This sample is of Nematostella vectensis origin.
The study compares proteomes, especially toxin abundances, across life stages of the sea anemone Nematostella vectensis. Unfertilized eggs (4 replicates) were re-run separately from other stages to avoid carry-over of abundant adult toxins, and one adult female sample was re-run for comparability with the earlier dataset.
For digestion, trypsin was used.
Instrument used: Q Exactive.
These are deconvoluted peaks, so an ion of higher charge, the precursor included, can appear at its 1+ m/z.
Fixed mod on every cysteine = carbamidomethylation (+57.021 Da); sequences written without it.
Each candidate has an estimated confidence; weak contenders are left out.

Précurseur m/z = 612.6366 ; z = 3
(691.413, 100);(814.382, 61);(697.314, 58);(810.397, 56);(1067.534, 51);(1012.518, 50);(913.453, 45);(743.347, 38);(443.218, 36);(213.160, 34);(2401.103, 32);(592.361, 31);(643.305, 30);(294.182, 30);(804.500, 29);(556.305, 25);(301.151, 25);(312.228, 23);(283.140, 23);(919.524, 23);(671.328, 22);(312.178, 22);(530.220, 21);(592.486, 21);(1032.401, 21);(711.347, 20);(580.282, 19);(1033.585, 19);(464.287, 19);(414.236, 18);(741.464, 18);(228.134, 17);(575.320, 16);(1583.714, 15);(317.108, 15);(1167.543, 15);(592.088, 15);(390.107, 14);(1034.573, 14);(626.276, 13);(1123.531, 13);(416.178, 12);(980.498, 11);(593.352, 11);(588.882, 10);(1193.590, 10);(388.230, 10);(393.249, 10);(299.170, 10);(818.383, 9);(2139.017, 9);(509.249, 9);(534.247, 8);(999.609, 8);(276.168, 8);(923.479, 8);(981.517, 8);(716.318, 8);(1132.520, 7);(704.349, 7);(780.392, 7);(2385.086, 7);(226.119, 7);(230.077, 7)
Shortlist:
#1 NSDVNLCNDLVQAVFK (very high)
Monoisotopic mass: 1834.8883 Da | Bonds covered: 10 of 15 | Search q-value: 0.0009 | Protein match: Uncharacterized protein (NEMVEDRAFT_v1g208016, A7S7J3) | Protein positions: 591-606 | Taxon: Nematostella vectensis | Precursor neutral mass: 1834.888 Da | Order not shown by the fragments: N1-D3, C7-N8, V11-Q12, F15-K16
Interpreted peaks: y2-H2O = 276.168, y2 = 294.182, int(VQA) = 299.170, b3 = 317.108, int(CND) = 390.107, y3 = 393.249, b4 = 416.178, y4 = 464.287, b5 = 530.220, y5-NH3 = 575.320, b6-NH3 = 626.276, b6 = 643.305, y6 = 691.413, y7 = 804.500, y8 = 919.524, b9 = 1032.401, y10 = 1193.590